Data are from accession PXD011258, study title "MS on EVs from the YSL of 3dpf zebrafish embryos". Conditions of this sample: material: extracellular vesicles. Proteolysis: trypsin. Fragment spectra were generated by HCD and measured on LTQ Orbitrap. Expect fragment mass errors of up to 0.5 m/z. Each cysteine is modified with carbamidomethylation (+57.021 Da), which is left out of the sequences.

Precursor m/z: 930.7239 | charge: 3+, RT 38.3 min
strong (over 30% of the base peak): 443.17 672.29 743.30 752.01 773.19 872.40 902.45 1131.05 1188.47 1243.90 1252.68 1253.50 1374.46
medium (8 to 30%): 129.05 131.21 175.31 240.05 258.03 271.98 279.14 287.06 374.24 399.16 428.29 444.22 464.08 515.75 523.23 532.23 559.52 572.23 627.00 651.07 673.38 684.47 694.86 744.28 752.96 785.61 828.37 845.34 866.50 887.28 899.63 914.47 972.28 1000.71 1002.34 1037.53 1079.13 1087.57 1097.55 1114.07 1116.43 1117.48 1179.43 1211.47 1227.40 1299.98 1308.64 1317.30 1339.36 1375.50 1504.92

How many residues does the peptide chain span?
It contains 26 residues.

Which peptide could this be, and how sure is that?
1) SAQEDSDDNNVLKEEDEEAGGDGNPR [secure]

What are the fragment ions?
b3 = 287.06, b4-NH3 = 399.16, y4 = 443.17, y4+i = 444.22, y7 = 672.29, y7+i = 673.38, y8 = 743.30, y14²⁺ = 752.01, b14²⁺ = 773.19, y9 = 872.40, y18²⁺ = 972.28, y11 = 1116.43, y22²⁺ = 1188.47, y12-H2O = 1227.40, y23²⁺ = 1252.68, b25-NH3²⁺ or b25-H2O²⁺ = 1299.98, b25²⁺ = 1308.64, y13 = 1374.46, y13+i = 1375.50